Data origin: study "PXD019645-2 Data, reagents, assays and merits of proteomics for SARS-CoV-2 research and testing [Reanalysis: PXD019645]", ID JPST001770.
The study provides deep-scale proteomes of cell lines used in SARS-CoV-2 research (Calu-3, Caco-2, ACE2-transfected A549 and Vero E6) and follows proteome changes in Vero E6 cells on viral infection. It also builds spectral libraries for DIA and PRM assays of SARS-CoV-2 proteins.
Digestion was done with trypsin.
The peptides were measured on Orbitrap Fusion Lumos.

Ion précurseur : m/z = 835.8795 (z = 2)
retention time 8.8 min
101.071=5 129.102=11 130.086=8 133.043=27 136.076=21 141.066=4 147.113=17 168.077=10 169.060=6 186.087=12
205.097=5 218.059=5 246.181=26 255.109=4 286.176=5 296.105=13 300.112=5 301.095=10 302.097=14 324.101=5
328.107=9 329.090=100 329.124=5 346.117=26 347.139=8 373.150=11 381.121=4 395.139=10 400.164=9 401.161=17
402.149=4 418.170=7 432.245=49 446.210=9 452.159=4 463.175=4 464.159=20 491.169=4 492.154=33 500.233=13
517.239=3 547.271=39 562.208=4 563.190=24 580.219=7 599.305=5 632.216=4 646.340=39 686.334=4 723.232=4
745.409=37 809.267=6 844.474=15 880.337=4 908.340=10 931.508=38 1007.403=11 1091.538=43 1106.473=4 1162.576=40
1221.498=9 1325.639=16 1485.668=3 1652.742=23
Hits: {"QGC(+57.02)YAC(+57.02)SVVVDGEVK": "high, 99%"}
Bonds covered: 12 of 14
Observed mass: 1669.744 Da
Fragment ions:
101.071=5[a1] 129.102=11[y1-H2O] 130.086=8[y1-NH3] 133.043=27[imm(C(cam))] 136.076=21[imm(Y)] 141.066=4[?] 147.113=17[y1] 168.077=10[b2-H2O] 169.060=6[b2-NH3] 186.087=12[b2]
205.097=5[?] 218.059=5[GC(+57.02) internal] 246.181=26[y2] 255.109=4[?] 286.176=5[SVV internal] 296.105=13[C(+57.02)Y-CO internal] 300.112=5[?] 301.095=10[?] 302.097=14[DGE internal] 324.101=5[C(+57.02)Y internal]
328.107=9[b3-H2O] 329.090=100[b3-NH3] 329.124=5[?] 346.117=26[b3] 347.139=8[C(+57.02)SV internal] 373.150=11[?] 381.121=4[GC(+57.02)Y internal] 395.139=10[C(+57.02)YA internal] 400.164=9[?] 401.161=17[?]
402.149=4[?] 418.170=7[?] 432.245=49[y4] 446.210=9[C(+57.02)SVV internal] 452.159=4[GC(+57.02)YA internal] 463.175=4[?] 464.159=20[?] 491.169=4[b4-H2O] 492.154=33[b4-NH3] 500.233=13[?]
517.239=3[?] 547.271=39[y5] 562.208=4[b5-H2O] 563.190=24[b5-NH3] 580.219=7[b5] 599.305=5[?] 632.216=4[?] 646.340=39[y6] 686.334=4[?] 723.232=4[?]
745.409=37[y7] 809.267=6[b7-H2O] 844.474=15[y8] 880.337=4[?] 908.340=10[b8-H2O] 931.508=38[y9] 1007.403=11[b9-H2O] 1091.538=43[y10] 1106.473=4[b10-H2O] 1162.576=40[y11]
1221.498=9[b11-H2O] 1325.639=16[y12] 1485.668=3[y13] 1652.742=23[?]